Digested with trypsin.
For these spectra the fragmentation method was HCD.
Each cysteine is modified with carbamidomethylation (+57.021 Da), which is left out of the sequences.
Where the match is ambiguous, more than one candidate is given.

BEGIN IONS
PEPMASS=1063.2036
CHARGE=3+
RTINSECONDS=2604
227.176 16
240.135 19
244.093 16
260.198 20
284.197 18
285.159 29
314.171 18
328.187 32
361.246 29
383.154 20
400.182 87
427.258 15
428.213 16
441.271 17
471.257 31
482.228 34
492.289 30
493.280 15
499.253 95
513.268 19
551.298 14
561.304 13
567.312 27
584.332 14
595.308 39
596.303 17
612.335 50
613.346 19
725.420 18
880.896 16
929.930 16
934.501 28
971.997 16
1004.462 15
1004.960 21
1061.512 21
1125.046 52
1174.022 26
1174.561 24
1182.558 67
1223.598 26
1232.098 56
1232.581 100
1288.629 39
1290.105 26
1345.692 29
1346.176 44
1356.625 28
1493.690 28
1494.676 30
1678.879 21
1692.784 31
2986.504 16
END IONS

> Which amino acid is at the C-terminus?
Lysine (K)

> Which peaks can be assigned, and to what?
b5 at 499.253 | b4 at 400.182 | y21++ at 1182.558 | y22++ at 1232.098 | y20++ at 1125.046 | b6 at 612.335 | y23++ at 1288.629 | b6-NH3 at 595.308 | b5-NH3 at 482.228 | internal DVI at 328.187 | a5 at 471.257 | y14 at 1692.784 | y4 at 492.289 | b3 at 285.159 | y3 at 361.246 | y8 at 934.501 | y12 at 1493.690 | y11 at 1356.625 | y21-NH3++ at 1174.022 | y17++ iso1 at 1004.960 | b20-NH3++ at 1061.512 | y2 at 260.198 | b4-NH3 at 383.154 | internal VDV at 314.171 | b7 at 725.420 | internal DVII at 441.271 | internal NVDV at 428.213 | internal N[+0.9840]GA at 244.093 | internal II at 227.176 | y17++ at 1004.462 | internal VDVI at 427.258

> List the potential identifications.
ANVDVIIVN[+0.9840]GAISDIAQHFCDTNNIMTLK - 95%

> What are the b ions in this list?
b3, b4, b5, b6 and b7.

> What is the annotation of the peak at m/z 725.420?
What appears at m/z 725.420 is b7, namely the first 7 residues (ANVDVII), charge 1+.

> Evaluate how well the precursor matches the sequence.
The theoretical m/z is 1063.1969, which gives an error of +6.3 ppm.